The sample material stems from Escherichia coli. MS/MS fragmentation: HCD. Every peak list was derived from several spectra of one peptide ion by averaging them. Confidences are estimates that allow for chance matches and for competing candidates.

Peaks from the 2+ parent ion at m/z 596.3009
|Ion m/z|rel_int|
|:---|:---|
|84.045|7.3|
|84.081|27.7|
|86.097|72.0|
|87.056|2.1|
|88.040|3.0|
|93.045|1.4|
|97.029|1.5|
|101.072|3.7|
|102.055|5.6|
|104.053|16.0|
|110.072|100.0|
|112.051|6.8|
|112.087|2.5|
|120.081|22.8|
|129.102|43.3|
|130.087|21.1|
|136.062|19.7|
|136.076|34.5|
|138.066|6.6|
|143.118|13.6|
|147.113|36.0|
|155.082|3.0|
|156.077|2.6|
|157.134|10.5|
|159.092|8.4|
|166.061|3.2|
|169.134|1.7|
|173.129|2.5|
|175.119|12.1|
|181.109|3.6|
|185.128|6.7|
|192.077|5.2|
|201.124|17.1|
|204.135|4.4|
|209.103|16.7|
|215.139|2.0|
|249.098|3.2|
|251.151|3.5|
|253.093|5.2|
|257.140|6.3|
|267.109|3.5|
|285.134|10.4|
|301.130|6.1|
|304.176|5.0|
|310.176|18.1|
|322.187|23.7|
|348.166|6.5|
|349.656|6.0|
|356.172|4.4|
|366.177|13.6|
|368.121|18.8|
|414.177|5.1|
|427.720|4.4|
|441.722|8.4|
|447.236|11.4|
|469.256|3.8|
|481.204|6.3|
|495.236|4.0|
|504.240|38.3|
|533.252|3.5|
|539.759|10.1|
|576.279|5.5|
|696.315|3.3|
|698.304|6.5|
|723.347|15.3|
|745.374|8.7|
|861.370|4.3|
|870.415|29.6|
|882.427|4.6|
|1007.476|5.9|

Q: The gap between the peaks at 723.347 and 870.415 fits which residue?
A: Gap 147.068: phenylalanine (F), residue mass 147.068.

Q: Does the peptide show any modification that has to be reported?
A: Negative.

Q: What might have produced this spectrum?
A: IAHFFEHYK
Certainty: 99%
Runners-up: none close

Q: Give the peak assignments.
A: {"imm. H": 110.072, "imm. L/I": 86.097, "y1-H2O+": 129.102, "y7++": 504.240, "y1+": 147.113, "imm. Y": 136.076, "y6+": 870.415, "imm. K-NH3": 84.081, "b3+": 322.187, "imm. F": 120.081, "y1-NH3+": 130.087, "y2+": 310.176, "internal-AH": 209.103, "y5+": 723.347, "y3+": 447.236, "a2+": 157.134, "internal-HF": 285.134, "y8++": 539.759, "b6+": 745.374, "b7++": 441.722, "imm. E-H2O": 84.045, "b2+": 185.128, "internal-HF-CO": 257.140, "internal-HY": 301.130, "y7+": 1007.476, "imm. E": 102.055, "y4+": 576.279, "internal-FEH": 414.177, "b3-H2O+": 304.176, "b7+": 882.427, "internal-AHF": 356.172, "y7-H2O++": 495.236, "b4+": 469.256, "internal-AH-CO": 181.109, "internal-EH": 267.109, "internal-EH-H2O": 249.098}

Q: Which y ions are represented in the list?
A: y1, y2, y3, y4, y5, y6, y7 and y8.

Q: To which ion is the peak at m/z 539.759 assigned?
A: The signal at m/z 539.759 corresponds to y8++, namely the last 8 residues (AHFFEHYK), charge 2+.

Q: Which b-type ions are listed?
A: b2, b3, b4, b6 and b7.

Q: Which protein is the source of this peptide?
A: Inorganic pyrophosphatase (ppa, P0A7A9), residues 135 to 143.